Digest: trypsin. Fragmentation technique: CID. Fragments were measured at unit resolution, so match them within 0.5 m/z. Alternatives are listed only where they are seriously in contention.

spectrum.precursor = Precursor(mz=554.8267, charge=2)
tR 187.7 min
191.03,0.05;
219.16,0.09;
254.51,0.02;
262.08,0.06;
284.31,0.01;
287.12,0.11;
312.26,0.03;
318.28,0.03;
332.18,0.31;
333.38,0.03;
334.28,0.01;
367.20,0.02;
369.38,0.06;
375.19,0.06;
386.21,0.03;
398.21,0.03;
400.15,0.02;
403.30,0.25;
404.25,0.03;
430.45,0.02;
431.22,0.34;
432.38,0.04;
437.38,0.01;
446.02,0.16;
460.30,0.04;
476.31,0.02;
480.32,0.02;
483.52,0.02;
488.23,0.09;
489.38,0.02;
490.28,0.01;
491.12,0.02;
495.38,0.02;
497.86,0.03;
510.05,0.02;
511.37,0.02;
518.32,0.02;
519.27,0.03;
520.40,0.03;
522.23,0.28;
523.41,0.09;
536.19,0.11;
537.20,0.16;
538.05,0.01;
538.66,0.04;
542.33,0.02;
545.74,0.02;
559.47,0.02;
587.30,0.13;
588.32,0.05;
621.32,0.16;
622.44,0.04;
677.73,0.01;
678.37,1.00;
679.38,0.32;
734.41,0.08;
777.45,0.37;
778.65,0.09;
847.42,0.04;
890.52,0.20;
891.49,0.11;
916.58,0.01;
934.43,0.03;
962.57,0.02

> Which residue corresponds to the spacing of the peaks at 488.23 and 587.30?
Gap: 99.07 | Match: valine (V) | Residue mass: 99.07

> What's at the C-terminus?
R, that is, arginine.

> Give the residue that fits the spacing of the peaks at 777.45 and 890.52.
The spacing of 113.07 matches leucine or isoleucine (L/I), whose residue mass is 113.08.

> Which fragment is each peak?
* 262.08 = y2+
* 375.19 = y3+
* 522.23 = y4+
* 621.32 = y5+
* 678.37 = y6+
* 777.45 = y7+
* 890.52 = y8+
* 446.02 = y8++
* 219.16 = b2+
* 332.18 = b3+
* 431.22 = b4+
* 488.23 = b5+
* 587.30 = b6+
* 734.41 = b7+
* 847.42 = b8+
* 934.43 = b9+
* 191.03 = a2+
* 403.30 = a4+
* 460.30 = a5+
* 545.74 = precursor-H2O++
* 432.38 = b4+ isotope
* 489.38 = b5+ isotope
* 523.41 = y4+ isotope
* 588.32 = b6+ isotope
* 622.44 = y5+ isotope
* 679.38 = y6+ isotope
* 891.49 = y8+ isotope

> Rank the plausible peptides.
FALVGVFISR, 99%

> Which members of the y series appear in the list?
y2, y3, y4, y5, y6, y7 and y8.